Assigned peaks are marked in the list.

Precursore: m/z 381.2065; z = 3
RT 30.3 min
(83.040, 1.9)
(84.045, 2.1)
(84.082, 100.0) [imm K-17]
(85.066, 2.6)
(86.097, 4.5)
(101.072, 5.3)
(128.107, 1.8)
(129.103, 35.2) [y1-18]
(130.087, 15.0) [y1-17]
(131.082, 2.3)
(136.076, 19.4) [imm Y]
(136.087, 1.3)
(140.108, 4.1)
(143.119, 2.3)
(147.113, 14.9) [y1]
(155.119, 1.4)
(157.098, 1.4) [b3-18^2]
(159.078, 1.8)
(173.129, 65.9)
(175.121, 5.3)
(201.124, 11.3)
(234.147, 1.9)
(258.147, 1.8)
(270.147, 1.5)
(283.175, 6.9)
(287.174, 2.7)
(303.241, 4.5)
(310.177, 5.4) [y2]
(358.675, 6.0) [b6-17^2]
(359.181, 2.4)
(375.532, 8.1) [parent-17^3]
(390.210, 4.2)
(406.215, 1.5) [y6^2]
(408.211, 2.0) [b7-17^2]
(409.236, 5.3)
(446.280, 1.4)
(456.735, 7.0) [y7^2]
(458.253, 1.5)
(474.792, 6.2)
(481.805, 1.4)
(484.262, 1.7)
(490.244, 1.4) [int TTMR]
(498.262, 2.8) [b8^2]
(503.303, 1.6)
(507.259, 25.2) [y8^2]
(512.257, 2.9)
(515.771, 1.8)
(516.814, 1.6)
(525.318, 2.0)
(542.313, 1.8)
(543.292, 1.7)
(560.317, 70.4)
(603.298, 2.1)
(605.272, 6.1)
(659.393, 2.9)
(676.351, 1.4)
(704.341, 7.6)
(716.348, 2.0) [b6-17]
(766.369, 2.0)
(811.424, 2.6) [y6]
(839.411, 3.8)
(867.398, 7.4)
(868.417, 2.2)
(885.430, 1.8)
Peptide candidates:
#1 KTTMRDVYK - 0.98
Modified residues: none
Formula: C49H84N14O15S
Calculated mass: 1140.5961 Da
Share of listed intensity explained: 47%
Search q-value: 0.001
Taxon: Homo sapiens
Measured neutral mass: 1140.598 Da
Order not shown by the fragments: M4-V7

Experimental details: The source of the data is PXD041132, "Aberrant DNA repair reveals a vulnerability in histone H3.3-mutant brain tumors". Sample origin: Homo sapiens. Sample details: strain: U2OS; material: cells (histone gel bands from total extract). Digestion protease: trypsin. Acquisition: HCD on Q Exactive HF.